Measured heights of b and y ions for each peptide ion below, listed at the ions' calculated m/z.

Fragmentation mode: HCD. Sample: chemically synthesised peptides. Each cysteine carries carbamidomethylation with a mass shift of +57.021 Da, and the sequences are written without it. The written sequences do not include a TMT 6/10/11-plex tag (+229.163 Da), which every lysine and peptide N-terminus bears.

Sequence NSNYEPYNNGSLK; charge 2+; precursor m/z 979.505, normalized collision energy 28
344.213 ... 18 "b1",
376.276 ... 42 "y1",
431.245 ... 11 "b2",
489.360 ... 13 "y2",
545.288 ... 21 "b3",
561.311 ... 2 "y8²⁺",
576.392 ... 7 "y3",
633.413 ... 16 "y4",
707.364 ... 2 "y10²⁺",
708.351 ... 25 "b4",
747.456 ... 13 "y5",
837.394 ... 100 "b5",
861.499 ... 13 "y6",
934.447 ... 4 "b6",
1024.562 ... 3 "y7",
1097.510 ... 7 "b7",
1121.615 ... 80 "y8",
1211.553 ... 8 "b8",
1250.658 ... 14 "y9",
1325.596 ... 4 "b9",
1382.617 ... 2 "b10",
1413.721 ... 7 "y10",
1469.649 ... 3 "b11",
1527.764 ... 3 "y11",
1614.796 ... 4 "y12"

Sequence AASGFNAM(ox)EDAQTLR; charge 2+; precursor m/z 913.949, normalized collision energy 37
175.119 ... 34 "y1",
288.203 ... 8 "y2",
301.207 ... 46 "b1",
372.244 ... 32 "b2",
389.251 ... 5 "y3",
459.276 ... 20 "b3",
516.298 ... 19 "b4",
517.309 ... 6 "y4",
588.346 ... 100 "y5",
663.366 ... 19 "b5",
703.373 ... 14 "y6",
777.409 ... 26 "b6",
832.416 ... 9 "y7",
848.446 ... 22 "b7",
995.482 ... 2 "b8",
1050.488 ... 1 "y9",
1239.551 ... 3 "b10"

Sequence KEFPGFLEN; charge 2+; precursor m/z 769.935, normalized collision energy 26
133.061 ... 2 "y1",
262.103 ... 2 "y2",
375.187 ... 3 "y3",
480.800 ... 2 "b4²⁺",
509.310 ... 5 "b5²⁺",
582.845 ... 24 "b6²⁺",
587.428 ... 2 "b1",
639.387 ... 43 "b7²⁺",
676.330 ... 13 "y6",
703.908 ... 100 "b8²⁺",
716.471 ... 8 "b2",
823.398 ... 4 "y7",
863.539 ... 20 "b3",
1017.613 ... 3 "b5",
1164.682 ... 9 "b6",
1277.766 ... 8 "b7",
1406.808 ... 2 "b8"

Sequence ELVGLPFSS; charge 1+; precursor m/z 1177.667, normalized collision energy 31
359.213 ... 18 "b1",
437.203 ... 9 "y4",
472.297 ... 33 "b2",
550.287 ... 2 "y5",
571.365 ... 38 "b3",
628.387 ... 100 "b4",
741.471 ... 92 "b5",
838.524 ... 3 "b6",
985.592 ... 7 "b7",
1072.624 ... 5 "b8"

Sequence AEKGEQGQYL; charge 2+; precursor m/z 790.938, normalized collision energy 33
295.165 ... 7 "y2",
301.207 ... 6 "b1",
430.250 ... 6 "b2",
487.290 ... 15 "b5²⁺",
551.319 ... 21 "b6²⁺",
579.830 ... 16 "b7²⁺",
608.304 ... 1 "y5",
643.859 ... 100 "b8²⁺",
725.391 ... 56 "b9²⁺",
787.508 ... 3 "b3",
973.572 ... 3 "b5",
1101.630 ... 2 "b6",
1151.626 ... 2 "y8",
1158.652 ... 2 "b7",
1280.668 ... 2 "y9",
1286.710 ... 2 "b8"

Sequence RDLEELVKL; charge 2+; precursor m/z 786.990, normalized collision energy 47
372.216 ... 4 "b4²⁺",
386.271 ... 100 "b1",
436.737 ... 16 "b5²⁺",
489.360 ... 76 "y2",
501.298 ... 72 "b2",
588.428 ... 34 "y3",
614.382 ... 10 "b3",
701.512 ... 14 "y4",
743.425 ... 42 "b4",
872.468 ... 54 "b5",
959.597 ... 10 "y6",
985.552 ... 20 "b6",
1072.682 ... 6 "y7",
1084.620 ... 12 "b7"

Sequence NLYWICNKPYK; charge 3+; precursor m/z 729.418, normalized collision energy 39
344.213 ... 58 "b1",
376.276 ... 86 "y1",
457.297 ... 49 "b2",
497.328 ... 12 "y4²⁺",
539.339 ... 8 "y2",
554.350 ... 5 "y5²⁺",
620.361 ... 71 "b3",
634.365 ... 16 "y6²⁺",
636.392 ... 100 "y3",
690.907 ... 13 "y7²⁺",
775.931 ... 20 "b8²⁺",
783.947 ... 21 "y8²⁺",
806.440 ... 35 "b4",
865.479 ... 13 "y9²⁺",
919.524 ... 19 "b5",
922.021 ... 7 "y10²⁺",
993.650 ... 5 "y4",
1107.693 ... 7 "y5",
1193.598 ... 9 "b7",
1267.723 ... 8 "y6"

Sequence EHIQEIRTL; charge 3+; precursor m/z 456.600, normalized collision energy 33
132.102 ... 3 "y1",
233.150 ... 2 "y2",
248.639 ... 22 "b2²⁺",
305.182 ... 4 "b3²⁺",
359.213 ... 26 "b1",
369.211 ... 11 "b4²⁺",
380.222 ... 2 "y6²⁺",
389.251 ... 8 "y3",
433.732 ... 7 "b5²⁺",
436.764 ... 2 "y7²⁺",
496.272 ... 100 "b2",
502.335 ... 18 "y4",
505.293 ... 1 "y8²⁺",
609.356 ... 10 "b3",
631.377 ... 24 "y5",
759.436 ... 30 "y6",
872.520 ... 3 "y7"

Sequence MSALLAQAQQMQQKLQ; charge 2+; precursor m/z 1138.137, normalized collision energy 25
361.211 ... 7 "b1",
448.243 ... 5 "b2",
519.280 ... 7 "b3",
617.418 ... 9 "y3",
632.364 ... 19 "b4",
745.448 ... 39 "b5",
816.485 ... 30 "b6",
873.536 ... 9 "y5",
944.544 ... 15 "b7",
1004.576 ... 12 "y6",
1008.560 ... 46 "b14²⁺",
1015.581 ... 18 "b8",
1065.102 ... 100 "b15²⁺",
1132.635 ... 12 "y7",
1143.639 ... 10 "b9",
1260.693 ... 17 "y8",
1271.698 ... 6 "b10",
1331.730 ... 17 "y9",
1402.738 ... 6 "b11",
1459.789 ... 13 "y10",
1530.826 ... 22 "y11",
1643.910 ... 6 "y12"

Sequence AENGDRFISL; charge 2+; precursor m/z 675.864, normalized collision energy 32
219.134 ... 33 "y2",
430.250 ... 33 "b2",
436.725 ... 67 "b6²⁺",
510.259 ... 33 "b7²⁺",
566.801 ... 67 "b8²⁺",
610.317 ... 67 "b9²⁺",
635.388 ... 100 "y5",
716.341 ... 100 "b5"

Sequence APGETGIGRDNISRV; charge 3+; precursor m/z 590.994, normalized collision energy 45
118.086 ... 4 "y1",
274.187 ... 4 "y2",
301.207 ... 100 "b1",
361.219 ... 10 "y3",
398.260 ... 4 "b2",
430.241 ... 1 "y7²⁺",
455.282 ... 43 "b3",
458.752 ... 2 "y8²⁺",
474.303 ... 6 "y4",
534.804 ... 4 "b9²⁺",
543.804 ... 6 "y10²⁺",
584.324 ... 47 "b4",
588.346 ... 30 "y5",
592.317 ... 16 "b10²⁺",
594.328 ... 8 "y11²⁺",
649.339 ... 28 "b11²⁺",
685.372 ... 12 "b5",
687.360 ... 15 "y13²⁺",
703.373 ... 12 "y6",
705.881 ... 3 "b12²⁺",
735.887 ... 14 "y14²⁺",
742.393 ... 36 "b6",
749.397 ... 11 "b13²⁺",
855.477 ... 2 "b7",
912.499 ... 2 "b8",
1297.670 ... 1 "b11"